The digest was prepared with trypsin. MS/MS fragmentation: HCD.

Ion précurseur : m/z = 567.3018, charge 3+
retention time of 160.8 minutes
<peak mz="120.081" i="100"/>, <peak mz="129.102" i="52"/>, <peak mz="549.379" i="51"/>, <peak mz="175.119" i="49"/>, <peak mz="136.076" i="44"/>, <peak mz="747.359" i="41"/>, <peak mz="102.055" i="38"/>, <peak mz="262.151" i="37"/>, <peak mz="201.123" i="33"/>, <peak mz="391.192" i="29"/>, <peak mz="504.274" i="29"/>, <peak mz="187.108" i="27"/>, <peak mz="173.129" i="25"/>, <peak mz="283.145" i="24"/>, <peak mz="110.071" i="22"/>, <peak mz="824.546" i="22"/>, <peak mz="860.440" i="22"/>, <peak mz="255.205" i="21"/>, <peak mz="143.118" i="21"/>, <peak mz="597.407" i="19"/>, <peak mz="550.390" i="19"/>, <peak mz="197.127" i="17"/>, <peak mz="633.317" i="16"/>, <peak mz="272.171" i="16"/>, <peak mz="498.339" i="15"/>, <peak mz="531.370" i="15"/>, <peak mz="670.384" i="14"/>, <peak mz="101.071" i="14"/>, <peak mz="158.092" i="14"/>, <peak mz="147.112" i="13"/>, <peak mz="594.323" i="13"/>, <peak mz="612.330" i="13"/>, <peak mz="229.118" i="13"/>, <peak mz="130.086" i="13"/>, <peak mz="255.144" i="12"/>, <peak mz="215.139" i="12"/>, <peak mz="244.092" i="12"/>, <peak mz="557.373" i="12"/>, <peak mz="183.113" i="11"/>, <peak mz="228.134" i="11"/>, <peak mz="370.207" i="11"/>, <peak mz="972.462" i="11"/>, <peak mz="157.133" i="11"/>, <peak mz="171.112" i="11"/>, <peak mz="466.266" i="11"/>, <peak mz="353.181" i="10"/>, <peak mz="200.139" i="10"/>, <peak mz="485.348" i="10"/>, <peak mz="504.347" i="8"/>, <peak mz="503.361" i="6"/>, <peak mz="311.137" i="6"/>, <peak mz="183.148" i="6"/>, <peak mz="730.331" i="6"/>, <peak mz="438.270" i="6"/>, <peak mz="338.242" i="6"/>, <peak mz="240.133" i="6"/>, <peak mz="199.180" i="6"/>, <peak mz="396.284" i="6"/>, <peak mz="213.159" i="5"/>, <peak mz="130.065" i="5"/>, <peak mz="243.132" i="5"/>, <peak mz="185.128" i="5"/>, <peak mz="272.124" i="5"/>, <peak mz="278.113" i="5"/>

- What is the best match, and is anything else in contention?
  QAIGIEVELNEIESR
Estimated confidence: secure
Other contenders: none close

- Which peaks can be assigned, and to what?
  a1 101.071, Imm-E 102.055, y1-NH3 158.092, y1 175.119, y2 262.151, b4-NH3 353.181, b4 370.207, y3 391.192, b5-NH3 466.266, y4 504.274, b6-H2O 594.323, b6 612.330, y5 633.317, y6-NH3 730.331, y6 747.359, y7 860.440, y8-NH3 972.462

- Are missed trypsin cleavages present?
  The peptide contains none.

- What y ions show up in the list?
  y1, y2, y3, y4, y5, y6 and y7.

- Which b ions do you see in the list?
  b4 and b6.

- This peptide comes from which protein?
  Nuclear pore complex protein Nup205 (NUP205, Q92621), residues 683 to 697.